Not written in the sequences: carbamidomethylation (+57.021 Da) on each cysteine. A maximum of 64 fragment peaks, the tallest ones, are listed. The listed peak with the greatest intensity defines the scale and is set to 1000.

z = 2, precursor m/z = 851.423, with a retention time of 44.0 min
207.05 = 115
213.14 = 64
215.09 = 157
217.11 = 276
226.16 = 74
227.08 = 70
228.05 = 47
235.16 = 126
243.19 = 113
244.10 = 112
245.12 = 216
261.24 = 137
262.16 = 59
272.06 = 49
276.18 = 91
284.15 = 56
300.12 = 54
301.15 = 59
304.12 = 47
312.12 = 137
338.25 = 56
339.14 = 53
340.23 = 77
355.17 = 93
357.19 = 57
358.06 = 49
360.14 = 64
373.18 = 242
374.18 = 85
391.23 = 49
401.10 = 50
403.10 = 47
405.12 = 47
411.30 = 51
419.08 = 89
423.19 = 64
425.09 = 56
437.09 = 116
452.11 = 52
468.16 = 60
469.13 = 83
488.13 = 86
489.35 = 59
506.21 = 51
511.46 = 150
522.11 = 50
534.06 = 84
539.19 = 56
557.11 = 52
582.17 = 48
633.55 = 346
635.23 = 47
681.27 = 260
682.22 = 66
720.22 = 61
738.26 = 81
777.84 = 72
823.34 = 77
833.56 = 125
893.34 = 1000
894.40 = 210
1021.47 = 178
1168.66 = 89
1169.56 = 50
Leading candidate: FSSDPFKPDVIMYR
Confidence in the match: 99%
Calculated monoisotopic mass: 1700.8232 Da; Matched intensity: 51%; Bonds covered: 8 of 13; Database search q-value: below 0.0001; Protein: Plipastatin synthase subunit D (ppsD, P94459); Species: Bacillus subtilis; Measured neutral mass: 1700.831 Da
Assignments:
207.05 a2
217.11 b2-H2O
235.16 b2
304.12 b3-H2O
338.25 y2
419.08 b4-H2O
437.09 b4
452.11 y3-NH3
469.13 y3
506.21 a5
511.46 y8^2 or b9^2
534.06 b5
582.17 y4
633.55 y10^2
681.27 y5 or b6
777.84 y13^2
893.34 y7
894.40 y7 iso1
1021.47 y8 or b9
1168.66 y9
1169.56 y9 iso1

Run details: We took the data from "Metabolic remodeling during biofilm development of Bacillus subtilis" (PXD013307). Organism(s): Bacillus subtilis subsp. subtilis NCIB 3610 = ATCC 6051 = DSM 10. Digestion: trypsin. The technique used to fragment the peptides was HCD. Low-resolution MS/MS; allow 0.5 m/z on fragment masses.